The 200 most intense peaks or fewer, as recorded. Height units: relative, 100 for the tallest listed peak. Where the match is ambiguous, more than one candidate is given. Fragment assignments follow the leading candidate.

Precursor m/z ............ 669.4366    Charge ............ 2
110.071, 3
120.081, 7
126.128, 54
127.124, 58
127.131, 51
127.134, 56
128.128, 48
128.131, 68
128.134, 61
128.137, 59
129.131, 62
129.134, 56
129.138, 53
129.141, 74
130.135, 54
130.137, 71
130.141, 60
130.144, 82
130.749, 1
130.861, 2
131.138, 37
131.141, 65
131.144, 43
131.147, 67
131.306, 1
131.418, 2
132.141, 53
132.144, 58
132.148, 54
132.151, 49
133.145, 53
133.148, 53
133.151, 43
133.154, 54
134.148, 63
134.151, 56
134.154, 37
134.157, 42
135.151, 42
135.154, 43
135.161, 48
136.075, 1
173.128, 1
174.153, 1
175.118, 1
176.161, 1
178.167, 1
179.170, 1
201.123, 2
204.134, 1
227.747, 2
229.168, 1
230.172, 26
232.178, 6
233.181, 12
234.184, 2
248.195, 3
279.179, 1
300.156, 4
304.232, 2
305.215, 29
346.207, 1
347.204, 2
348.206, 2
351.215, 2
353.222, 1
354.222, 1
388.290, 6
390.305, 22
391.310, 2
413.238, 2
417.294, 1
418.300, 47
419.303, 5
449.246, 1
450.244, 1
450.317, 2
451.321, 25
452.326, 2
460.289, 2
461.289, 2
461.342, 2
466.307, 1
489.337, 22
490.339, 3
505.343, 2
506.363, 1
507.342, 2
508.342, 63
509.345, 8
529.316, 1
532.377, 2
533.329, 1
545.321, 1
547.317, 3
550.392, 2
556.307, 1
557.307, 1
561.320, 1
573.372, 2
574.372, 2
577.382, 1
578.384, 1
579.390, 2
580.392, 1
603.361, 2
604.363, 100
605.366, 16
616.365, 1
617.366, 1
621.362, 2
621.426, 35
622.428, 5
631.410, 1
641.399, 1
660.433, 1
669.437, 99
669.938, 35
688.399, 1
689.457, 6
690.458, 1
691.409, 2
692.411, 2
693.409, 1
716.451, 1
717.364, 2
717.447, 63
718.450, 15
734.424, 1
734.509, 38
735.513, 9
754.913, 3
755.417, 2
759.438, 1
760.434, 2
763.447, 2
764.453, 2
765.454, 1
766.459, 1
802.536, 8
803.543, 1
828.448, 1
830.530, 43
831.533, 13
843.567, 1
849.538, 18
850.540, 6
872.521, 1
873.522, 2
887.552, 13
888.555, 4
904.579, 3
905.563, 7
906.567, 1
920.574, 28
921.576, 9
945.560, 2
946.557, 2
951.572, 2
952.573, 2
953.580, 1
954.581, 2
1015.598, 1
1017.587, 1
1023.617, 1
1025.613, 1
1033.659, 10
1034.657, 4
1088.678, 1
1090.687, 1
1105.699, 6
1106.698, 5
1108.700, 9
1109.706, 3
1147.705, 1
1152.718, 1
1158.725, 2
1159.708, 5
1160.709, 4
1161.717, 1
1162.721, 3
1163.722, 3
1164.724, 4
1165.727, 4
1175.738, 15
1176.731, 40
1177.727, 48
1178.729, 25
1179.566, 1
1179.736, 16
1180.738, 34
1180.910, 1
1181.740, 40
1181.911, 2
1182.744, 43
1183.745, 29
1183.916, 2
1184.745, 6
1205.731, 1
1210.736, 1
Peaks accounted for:
451.321  y1+
508.342  y2+
621.426  y3+
734.509  y4+
849.538  y5+
920.574  y6+
418.300  b1+
489.337  b2+
604.363  b3+
717.447  b4+
830.530  b5+
887.552  b6+
390.305  a1+
461.342  a2+
689.457  a4+
802.536  a5+
660.433  precursor-H2O++
669.437  precursor++
300.156  ADL internal
413.238  ADLL internal
305.215  intact tag
126.128  reporter
127.124  reporter
127.131  reporter
127.134  reporter
128.128  reporter
128.131  reporter
128.134  reporter
128.137  reporter
129.131  reporter
129.134  reporter
129.138  reporter
129.141  reporter
130.135  reporter
130.137  reporter
130.141  reporter
130.144  reporter
131.138  reporter
131.141  reporter
131.144  reporter
131.147  reporter
132.141  reporter
132.144  reporter
132.148  reporter
132.151  reporter
133.145  reporter
133.148  reporter
133.151  reporter
133.154  reporter
134.148  reporter
134.151  reporter
134.154  reporter
134.157  reporter
135.151  reporter
135.154  reporter
135.161  reporter
391.310  a1+ M+1
419.303  b1+ M+1
452.326  y1+ M+1
490.339  b2+ M+1
509.345  y2+ M+1
605.366  b3+ M+1
622.428  y3+ M+1
669.938  precursor++ M+1
690.458  a4+ M+1
718.450  b4+ M+1
735.513  y4+ M+1
803.543  a5+ M+1
831.533  b5+ M+1
850.540  y5+ M+1
888.555  b6+ M+1
921.576  y6+ M+1
Rank 1: [TMTpro]-LADLLGK[TMTpro]
Match confidence: 0.99
Other contenders: none
Mods: a TMTpro tag on the N-terminus and a TMTpro tag on K7
Theoretical neutral mass: 1336.8575 Da
Error: +0.8 ppm
Intensity explained: 83%
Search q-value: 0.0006
Protein match: Cytoplasmic dynein 1 heavy chain 1 (DYNC1H1, Q14204)
Species: Homo sapiens
Observed mass: 1336.859 Da

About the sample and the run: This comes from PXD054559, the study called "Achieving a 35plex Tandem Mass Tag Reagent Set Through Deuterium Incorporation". The material is from Homo sapiens. The sample: material: cells. Proteins were digested with trypsin. Fragmentation used: HCD.